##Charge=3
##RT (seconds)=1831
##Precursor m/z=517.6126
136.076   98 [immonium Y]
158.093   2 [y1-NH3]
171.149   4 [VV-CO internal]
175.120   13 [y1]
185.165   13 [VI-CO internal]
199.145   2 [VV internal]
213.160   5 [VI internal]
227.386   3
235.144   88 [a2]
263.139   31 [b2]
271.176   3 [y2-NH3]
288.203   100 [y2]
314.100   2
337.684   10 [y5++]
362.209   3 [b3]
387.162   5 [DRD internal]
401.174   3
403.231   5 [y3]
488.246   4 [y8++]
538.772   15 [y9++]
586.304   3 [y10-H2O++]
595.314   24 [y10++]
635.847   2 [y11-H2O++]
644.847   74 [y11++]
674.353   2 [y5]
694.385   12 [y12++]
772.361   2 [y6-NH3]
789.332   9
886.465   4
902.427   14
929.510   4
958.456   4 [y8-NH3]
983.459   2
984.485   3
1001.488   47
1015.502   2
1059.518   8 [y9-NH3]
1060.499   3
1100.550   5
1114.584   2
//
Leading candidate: YVVITSVDRDDLR, 99%
PTMs: none
Precursor mass error: +3.8 ppm
Cleavages seen: 9 of 12
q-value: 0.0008
Source protein: Lipoyl synthase (lipA, P60718)
Position in protein: 130-142

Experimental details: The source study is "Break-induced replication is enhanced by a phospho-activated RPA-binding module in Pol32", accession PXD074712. Organisms in this study: Escherichia coli and Saccharomyces cerevisiae. Sample details: material: recombinant Trx-Pol32 RBM (aa 248-264) fusion protein expressed in E. coli; treatment: in vitro kinase reaction with TAP-tagged Cka2. Proteolysis: trypsin. MS/MS on Orbitrap Exploris 480, fragmentation by HCD.